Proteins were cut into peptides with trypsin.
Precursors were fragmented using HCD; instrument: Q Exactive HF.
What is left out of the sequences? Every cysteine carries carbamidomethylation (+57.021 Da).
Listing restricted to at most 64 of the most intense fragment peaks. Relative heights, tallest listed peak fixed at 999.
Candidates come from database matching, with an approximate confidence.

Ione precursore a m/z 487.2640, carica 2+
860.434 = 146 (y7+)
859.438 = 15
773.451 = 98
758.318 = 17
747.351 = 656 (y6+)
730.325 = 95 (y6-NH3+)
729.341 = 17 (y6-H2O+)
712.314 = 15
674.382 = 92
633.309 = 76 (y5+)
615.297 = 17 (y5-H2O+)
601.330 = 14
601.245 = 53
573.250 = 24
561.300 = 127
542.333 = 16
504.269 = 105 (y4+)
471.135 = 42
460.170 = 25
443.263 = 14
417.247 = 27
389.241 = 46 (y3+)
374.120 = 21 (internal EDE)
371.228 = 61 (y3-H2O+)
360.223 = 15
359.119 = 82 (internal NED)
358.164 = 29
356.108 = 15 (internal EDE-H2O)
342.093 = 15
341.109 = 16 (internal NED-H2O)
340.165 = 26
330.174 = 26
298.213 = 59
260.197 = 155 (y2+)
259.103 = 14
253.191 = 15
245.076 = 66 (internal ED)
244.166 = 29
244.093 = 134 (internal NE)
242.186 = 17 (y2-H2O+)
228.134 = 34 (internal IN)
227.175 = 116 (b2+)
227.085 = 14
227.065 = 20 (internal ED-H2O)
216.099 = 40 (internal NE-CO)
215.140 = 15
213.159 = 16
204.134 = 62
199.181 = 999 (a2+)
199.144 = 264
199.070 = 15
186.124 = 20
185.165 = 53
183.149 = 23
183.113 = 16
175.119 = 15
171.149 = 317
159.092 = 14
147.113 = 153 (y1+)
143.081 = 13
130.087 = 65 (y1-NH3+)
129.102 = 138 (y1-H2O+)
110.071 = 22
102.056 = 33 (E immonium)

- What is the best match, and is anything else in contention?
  {"LINEDELK": 0.99}

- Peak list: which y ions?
  y1, y2, y3, y4, y5, y6 and y7.

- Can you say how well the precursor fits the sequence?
  Theory gives m/z 487.2637; the error is then +0.7 ppm.